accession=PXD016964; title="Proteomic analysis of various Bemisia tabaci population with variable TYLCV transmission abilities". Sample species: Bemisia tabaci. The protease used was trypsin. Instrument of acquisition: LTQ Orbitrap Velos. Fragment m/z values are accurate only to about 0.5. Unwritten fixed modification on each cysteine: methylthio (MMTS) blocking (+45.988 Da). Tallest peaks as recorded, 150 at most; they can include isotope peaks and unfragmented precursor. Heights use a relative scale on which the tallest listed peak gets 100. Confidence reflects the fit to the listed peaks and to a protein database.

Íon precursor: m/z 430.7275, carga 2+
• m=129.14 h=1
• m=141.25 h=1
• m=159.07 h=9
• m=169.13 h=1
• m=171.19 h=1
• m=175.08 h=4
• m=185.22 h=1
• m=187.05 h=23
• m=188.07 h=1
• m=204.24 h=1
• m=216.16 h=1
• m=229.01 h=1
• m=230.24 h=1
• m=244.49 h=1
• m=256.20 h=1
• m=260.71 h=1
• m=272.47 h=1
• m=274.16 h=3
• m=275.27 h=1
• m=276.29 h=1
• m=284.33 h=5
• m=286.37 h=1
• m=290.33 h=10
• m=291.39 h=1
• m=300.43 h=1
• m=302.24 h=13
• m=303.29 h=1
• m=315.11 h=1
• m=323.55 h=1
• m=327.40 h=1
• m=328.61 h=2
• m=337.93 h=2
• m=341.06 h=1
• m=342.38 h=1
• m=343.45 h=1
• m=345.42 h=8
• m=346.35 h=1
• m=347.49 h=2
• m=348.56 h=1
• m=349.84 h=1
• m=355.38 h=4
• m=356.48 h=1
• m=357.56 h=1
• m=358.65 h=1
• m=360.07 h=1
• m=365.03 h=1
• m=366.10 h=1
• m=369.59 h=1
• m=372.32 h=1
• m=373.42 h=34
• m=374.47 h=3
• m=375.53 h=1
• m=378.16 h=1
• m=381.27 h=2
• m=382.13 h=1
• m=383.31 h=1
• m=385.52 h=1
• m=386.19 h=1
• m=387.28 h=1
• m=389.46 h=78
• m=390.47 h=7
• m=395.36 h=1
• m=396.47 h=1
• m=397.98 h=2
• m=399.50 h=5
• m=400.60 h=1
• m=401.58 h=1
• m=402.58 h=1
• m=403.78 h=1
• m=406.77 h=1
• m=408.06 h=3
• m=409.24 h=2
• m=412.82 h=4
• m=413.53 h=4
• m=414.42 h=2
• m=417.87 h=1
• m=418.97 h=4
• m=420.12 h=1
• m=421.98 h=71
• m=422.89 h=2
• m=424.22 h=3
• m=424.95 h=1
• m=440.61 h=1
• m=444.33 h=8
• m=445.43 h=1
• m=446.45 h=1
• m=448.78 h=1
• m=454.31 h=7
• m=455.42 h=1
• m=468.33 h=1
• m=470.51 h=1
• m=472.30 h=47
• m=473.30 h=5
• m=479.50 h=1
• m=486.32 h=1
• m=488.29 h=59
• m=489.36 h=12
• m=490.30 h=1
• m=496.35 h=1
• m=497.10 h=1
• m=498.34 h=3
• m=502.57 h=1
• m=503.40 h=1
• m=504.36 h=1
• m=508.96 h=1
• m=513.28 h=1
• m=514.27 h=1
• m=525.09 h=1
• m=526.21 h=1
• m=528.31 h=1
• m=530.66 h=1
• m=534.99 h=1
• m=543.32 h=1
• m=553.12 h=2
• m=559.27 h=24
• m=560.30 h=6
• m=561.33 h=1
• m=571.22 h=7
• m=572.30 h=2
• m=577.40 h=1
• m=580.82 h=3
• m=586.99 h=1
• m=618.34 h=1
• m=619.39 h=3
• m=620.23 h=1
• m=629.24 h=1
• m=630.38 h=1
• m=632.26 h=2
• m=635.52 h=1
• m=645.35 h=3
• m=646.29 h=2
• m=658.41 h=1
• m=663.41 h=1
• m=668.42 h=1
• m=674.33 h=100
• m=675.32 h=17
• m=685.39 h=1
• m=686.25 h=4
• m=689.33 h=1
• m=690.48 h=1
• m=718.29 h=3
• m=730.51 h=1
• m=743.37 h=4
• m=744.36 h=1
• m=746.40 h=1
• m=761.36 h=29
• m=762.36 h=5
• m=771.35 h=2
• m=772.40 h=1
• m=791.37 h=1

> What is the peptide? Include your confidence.
VSDAVVDR [0.99]

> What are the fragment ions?
159.07 [a2] | 175.08 [y1] | 187.05 [b2] | 274.16 [a3] | 290.33 [y2] | 302.24 [b3] | 373.42 [b4] | 374.47 [b4 isotope] | 389.46 [y3] | 390.47 [y3 isotope] | 421.98 [precursor-H2O 2+] | 454.31 [b5-H2O] | 455.42 [b5-H2O isotope] | 472.30 [b5] | 473.30 [b5 isotope] | 488.29 [y4] | 489.36 [y4 isotope] | 559.27 [y5] | 560.30 [y5 isotope] | 571.22 [b6] | 572.30 [b6 isotope] | 674.33 [y6] | 675.32 [y6 isotope] | 686.25 [b7] | 743.37 [y7-H2O] | 744.36 [y7-H2O isotope] | 761.36 [y7] | 762.36 [y7 isotope]

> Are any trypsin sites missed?
None.

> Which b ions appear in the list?
b2, b3, b4, b5, b6 and b7.

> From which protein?
MICOS complex subunit MIC19 (BEMITA_LOCUS908, A0A9P0A065), residues 22 to 29.